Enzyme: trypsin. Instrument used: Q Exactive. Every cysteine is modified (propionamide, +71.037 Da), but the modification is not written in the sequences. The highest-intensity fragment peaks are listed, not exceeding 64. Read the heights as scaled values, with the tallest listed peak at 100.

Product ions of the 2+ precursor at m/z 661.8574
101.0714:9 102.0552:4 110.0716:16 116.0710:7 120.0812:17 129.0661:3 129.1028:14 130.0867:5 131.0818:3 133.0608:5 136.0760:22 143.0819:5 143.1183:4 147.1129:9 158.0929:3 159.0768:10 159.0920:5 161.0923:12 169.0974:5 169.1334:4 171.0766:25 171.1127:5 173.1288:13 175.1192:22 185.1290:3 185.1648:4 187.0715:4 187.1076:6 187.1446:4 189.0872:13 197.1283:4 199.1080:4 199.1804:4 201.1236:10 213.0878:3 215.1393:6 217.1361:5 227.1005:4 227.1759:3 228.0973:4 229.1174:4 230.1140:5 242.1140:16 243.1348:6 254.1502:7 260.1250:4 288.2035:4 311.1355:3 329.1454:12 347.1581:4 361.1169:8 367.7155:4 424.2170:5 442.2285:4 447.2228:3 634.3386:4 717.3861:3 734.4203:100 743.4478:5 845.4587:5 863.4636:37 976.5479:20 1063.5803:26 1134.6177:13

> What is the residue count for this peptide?
A total of 12 residues.

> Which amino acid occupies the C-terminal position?
Residue: arginine (R).

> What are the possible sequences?
TSASLEPSYVLR, 90%

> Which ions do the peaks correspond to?
102.0552  Imm-E
131.0818  int SA-28
136.0760  Imm-Y
158.0929  y1-17
159.0768  int SA
161.0923  a2
171.0766  b2-18
173.1288  int SL-28
175.1192  y1
189.0872  b2
201.1236  int SL
215.1393  int LE-28
242.1140  b3-18
243.1348  int LE
260.1250  b3
288.2035  y2
329.1454  b4-18
347.1581  b4
367.7155  y6^2
442.2285  b5-18
447.2228  int PSYV
734.4203  y6
845.4587  y7-18
863.4636  y7
976.5479  y8
1063.5803  y9
1134.6177  y10

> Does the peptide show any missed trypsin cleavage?
The peptide contains none.

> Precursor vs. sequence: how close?
From the calculated m/z, 661.8512, an error of +9.4 ppm follows.